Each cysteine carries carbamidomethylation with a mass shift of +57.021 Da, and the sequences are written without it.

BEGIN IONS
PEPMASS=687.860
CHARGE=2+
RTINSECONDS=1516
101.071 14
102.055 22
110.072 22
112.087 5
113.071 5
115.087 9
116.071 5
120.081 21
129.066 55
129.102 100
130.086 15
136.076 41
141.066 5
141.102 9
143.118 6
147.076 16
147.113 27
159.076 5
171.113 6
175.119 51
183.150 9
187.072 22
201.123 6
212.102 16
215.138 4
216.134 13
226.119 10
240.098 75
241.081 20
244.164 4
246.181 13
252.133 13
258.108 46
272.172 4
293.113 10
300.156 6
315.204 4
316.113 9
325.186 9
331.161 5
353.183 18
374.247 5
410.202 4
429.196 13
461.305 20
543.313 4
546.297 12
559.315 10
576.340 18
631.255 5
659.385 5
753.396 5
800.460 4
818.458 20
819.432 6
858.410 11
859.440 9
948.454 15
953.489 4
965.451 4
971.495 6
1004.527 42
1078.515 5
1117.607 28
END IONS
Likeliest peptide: EQLGEEIDSKVK
Conf.: near certain, 99%
Molecular formula: C58H99N15O23
Explained intensity: 53%
Bonds covered: 7 of 11
From protein: Nucleolar RNA helicase 2 (DDX21, Q9NR30)
Residues: 659-670
Taxon: Homo sapiens
Residues the ladder does not order: E1-Q2, G4-E5, E6-I7, S9-K10
Assigned peaks: y(1) = 147.113, y(2) = 246.181, y(4) = 461.305, y(5) = 576.340, y(7) = 818.458, y(9) = 1004.527, y(10) = 1117.607, y(10)++ = 559.315, b(2) = 258.108, y(1)-H2O = 129.102, y(1)-NH3 = 130.086, y(7)-H2O = 800.460, b(2)-H2O = 240.098, b(2)-NH3 = 241.081, b(3)-H2O = 353.183, b(4)-H2O = 410.202, a(1) = 102.055, internal LGE = 300.156, internal SKV = 315.204, internal GEE = 316.113, internal DSK = 331.161, internal LGEE = 429.196, imm Q = 101.071

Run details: This sample is of Homo sapiens origin. Experimental condition: strain: HUVEC (primary human umbilical vein endothelial cells); material: endothelial cells; treatment: interleukin 1-beta; extract: nuclear protein fraction; method: label-free DDA, Q Exactive. Proteins were subjected to digestion with trypsin. Precursors were fragmented using HCD.